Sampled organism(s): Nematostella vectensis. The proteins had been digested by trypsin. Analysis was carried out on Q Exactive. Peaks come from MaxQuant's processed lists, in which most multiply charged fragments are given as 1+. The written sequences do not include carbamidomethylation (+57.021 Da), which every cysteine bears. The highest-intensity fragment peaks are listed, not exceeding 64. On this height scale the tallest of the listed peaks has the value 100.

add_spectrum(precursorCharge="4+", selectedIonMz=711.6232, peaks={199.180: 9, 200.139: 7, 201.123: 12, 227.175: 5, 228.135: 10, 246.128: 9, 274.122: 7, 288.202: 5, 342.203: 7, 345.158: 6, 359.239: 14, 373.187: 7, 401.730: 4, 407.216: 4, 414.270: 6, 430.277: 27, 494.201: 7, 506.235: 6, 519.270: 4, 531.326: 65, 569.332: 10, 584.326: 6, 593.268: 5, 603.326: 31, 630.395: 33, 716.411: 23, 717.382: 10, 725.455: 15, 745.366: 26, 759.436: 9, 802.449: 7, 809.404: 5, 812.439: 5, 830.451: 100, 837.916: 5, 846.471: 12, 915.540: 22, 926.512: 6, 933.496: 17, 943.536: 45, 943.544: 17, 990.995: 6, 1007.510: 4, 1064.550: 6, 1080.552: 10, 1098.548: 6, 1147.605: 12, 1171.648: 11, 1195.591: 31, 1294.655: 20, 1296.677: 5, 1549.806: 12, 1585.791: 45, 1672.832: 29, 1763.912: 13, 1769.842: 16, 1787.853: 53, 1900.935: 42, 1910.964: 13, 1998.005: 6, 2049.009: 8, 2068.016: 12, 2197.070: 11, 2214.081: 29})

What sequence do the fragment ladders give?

A neutral mass of 2842.464 Da follows from the precursor at m/z 711.6232 with charge 4+.

Reading the y ions from the C-terminus, with water plus a proton (19.018) as the start:
y2 288.202: +269.184 = a gap that fits L/I + R (order open)
y3 359.239: +71.037 = A
y4 430.277: +71.038 = A
y5 531.326: +101.049 = T
y6 630.395: +99.069 = V
y7 759.436: +129.041 = E
y8 846.471: +87.035 = S
y9 933.496: +87.025 = S
y10 1080.552: +147.056 = F
y11 1195.591: +115.039 = D
y12 1294.655: +99.064 = V
y? 1585.791: +291.136 = a gap that fits Q + Y (order open)
y? 1672.832: +87.041 = S
y? 1787.853: +115.021 = D
y? 1900.935: +113.082 = L/I
From the final y ion to the whole peptide (MH+): 942.54 = a gap (residues unknown)

b-ion series, N-terminus onward, starting at 1.007 (a proton):
b? 603.326: +602.319 = a gap (residues unknown)
b? 716.411: +113.085 = L/I
b? 830.451: +114.040 = N
b? 943.536: +113.085 = L/I
b? 1171.648: +228.112 = a gap that fits D + L/I, or E + V, or M + P (order open)
b? 1549.806: +378.158 = a gap (residues unknown)
b? 1763.912: +214.106 = a gap that fits D + V (order open)
b? 1910.964: +147.052 = F
b? 1998.005: +87.041 = S
b? 2214.081: +216.076 = a gap that fits D + T, or E + S (order open)

Together the steps give <602.319>LNLLDS<291.136>VDFSSEVTAA<269.184>, with each open stretch written as its mass. L stands for leucine or isoleucine, which have the same mass.

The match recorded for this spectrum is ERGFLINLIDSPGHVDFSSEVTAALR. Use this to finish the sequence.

602.319 = ERGFL (calculated 602.318)
291.136 = PGH (calculated 291.133)
269.184 = LR (calculated 269.185)
The peptide's calculated mass is 2842.461 Da.

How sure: 0.99
Peak annotations:
199.18,internal-LI-CO
200.14,internal-IN-CO
201.12,internal-VT
227.18,internal-LI
228.14,internal-IN
288.20,y2
342.20,internal-LID
359.24,y3
407.22,b7-NH3++
430.28,y4
506.24,internal-PGHVD
531.33,y5
603.33,b5
630.40,y6
716.41,b6
759.44,y7
812.44,b7-H2O
830.45,b7
846.47,y8
915.54,a8
926.51,b8-NH3
933.50,y9
943.54,b8
991.00,b18-NH3++
1007.51,y19++
1064.55,y20++
1080.55,y10
1098.55,b20-H2O++
1171.65,b10
1195.59,y11
1294.66,y12
1549.81,b14
1585.79,y15
1672.83,y16
1763.91,b16
1769.84,y17-H2O
1787.85,y17
1900.94,y18
1910.96,b17
1998.01,b18
2068.02,b19-NH3
2197.07,b20-NH3
2214.08,b20